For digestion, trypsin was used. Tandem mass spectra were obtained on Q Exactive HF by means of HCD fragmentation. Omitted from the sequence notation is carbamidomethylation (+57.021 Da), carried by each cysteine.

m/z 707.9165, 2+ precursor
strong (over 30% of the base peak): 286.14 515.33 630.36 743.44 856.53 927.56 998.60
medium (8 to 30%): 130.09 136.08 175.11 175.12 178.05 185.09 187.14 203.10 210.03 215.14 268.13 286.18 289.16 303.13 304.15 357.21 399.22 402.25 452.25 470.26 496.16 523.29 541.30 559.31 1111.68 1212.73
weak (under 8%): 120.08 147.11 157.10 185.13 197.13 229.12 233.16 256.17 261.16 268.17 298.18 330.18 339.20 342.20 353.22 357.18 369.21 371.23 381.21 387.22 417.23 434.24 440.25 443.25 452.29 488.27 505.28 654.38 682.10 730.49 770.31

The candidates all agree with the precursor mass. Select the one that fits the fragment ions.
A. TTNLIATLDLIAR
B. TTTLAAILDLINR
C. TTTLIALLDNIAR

TTTLAAILDLINR, choice B.

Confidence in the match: high
Fragment ions: 998.60 [y9] | 927.56 [y8] | 743.44 [y6] | 856.53 [y7] | 286.14 [b3-H2O] | 630.36 [y5] | 515.33 [y4] | 185.09 [b2-H2O] | 1212.73 [y11] | 1111.68 [y10] | 187.14 [internal-TL-CO] | 203.10 [b2] | 541.30 [b6-H2O] | 399.22 [b4-H2O] | 175.11 [a2] | 286.18 [internal-TLA] | 289.16 [y2] | 304.15 [b3] | 215.14 [internal-TL] | 470.26 [b5-H2O] | 175.12 [y1] | 357.21 [internal-TLAA] | 402.25 [y3] | 559.31 [b6] | 268.17 [internal-TLA-H2O] | 185.13 [internal-LA] | 488.27 [b5] | 417.23 [b4] | 197.13 [internal-TL-H2O] | 342.20 [internal-ILD] | 256.17 [internal-LAA] | 387.22 [internal-TTLA] | 654.38 [b7-H2O] | 229.12 [internal-LD]